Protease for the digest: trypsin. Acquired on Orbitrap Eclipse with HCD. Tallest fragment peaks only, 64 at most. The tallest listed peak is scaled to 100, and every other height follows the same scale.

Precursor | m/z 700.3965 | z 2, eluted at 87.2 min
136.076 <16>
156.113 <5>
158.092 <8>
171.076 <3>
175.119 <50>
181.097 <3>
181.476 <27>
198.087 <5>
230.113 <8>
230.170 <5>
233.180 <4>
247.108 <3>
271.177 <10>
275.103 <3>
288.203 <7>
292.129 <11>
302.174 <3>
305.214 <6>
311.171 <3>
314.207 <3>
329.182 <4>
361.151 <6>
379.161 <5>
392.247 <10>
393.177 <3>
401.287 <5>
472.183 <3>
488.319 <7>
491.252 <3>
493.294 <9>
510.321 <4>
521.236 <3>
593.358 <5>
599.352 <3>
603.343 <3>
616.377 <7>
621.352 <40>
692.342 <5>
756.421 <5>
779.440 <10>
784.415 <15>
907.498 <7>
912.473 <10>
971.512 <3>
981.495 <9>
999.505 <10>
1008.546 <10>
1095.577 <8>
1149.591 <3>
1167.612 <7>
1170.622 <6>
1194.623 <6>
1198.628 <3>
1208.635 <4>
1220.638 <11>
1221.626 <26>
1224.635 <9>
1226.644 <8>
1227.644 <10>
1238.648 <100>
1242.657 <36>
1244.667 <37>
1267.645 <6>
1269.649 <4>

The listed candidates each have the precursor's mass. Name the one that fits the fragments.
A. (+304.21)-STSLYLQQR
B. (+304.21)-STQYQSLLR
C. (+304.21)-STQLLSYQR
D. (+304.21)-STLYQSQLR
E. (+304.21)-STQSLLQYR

B. Matched b and y ions per candidate: 5 for A, 14 for B, 7 for C, 6 for D and 7 for E.

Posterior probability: 99%
Fragment assignments:
* 175.119 = y1
* 288.203 = y2
* 401.287 = y3
* 488.319 = y4
* 616.377 = y5
* 779.440 = y6
* 907.498 = y7
* 1008.546 = y8
* 392.247 = b1
* 493.294 = b2
* 621.352 = b3
* 784.415 = b4
* 912.473 = b5
* 999.505 = b6
* 158.092 = y1-NH3
* 271.177 = y2-NH3
* 599.352 = y5-NH3
* 603.343 = b3-H2O
* 981.495 = b6-H2O
* 593.358 = a3
* 756.421 = a4
* 971.512 = a6
* 311.171 = int QSL-H2O
* 314.207 = int SLL
* 329.182 = int QSL
* 361.151 = int YQS-H2O
* 379.161 = int YQS
* 393.177 = int TQY
* 521.236 = int TQYQ
* 136.076 = imm(Y)
* 305.214 = whole tag